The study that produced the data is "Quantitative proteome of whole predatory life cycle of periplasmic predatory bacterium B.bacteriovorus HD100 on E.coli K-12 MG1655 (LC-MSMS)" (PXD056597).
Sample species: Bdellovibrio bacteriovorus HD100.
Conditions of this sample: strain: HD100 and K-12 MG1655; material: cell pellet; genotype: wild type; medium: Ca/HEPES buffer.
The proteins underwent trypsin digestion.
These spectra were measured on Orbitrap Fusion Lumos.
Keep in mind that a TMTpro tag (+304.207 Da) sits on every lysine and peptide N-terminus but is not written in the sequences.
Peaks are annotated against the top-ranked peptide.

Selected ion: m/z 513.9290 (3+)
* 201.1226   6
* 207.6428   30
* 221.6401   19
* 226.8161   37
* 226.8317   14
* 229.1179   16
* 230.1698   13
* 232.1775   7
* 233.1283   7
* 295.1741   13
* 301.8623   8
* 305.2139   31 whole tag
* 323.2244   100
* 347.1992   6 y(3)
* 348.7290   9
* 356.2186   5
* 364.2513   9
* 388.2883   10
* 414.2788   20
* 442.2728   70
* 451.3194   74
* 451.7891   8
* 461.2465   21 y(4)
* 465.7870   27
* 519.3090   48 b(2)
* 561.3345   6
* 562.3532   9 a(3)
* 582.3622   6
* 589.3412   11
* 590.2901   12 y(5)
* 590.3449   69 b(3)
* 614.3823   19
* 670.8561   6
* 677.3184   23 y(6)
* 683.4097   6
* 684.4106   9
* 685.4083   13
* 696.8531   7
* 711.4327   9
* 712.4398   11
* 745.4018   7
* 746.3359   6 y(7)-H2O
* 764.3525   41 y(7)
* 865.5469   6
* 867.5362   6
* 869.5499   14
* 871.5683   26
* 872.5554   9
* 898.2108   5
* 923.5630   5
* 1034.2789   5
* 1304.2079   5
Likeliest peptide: VDAWSSENTAR
Probability correct: 99%
Calculated mass: 1538.7650 Da
Mass error: +0.1 ppm
Matched intensity: 28%
Bonds covered: 7 of 10
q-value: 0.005
From protein: Putative membrane protein (Bd2674, Q6MJU4)
Location: 93-103
Residues the ladder does not order: V1-D2, T9-R11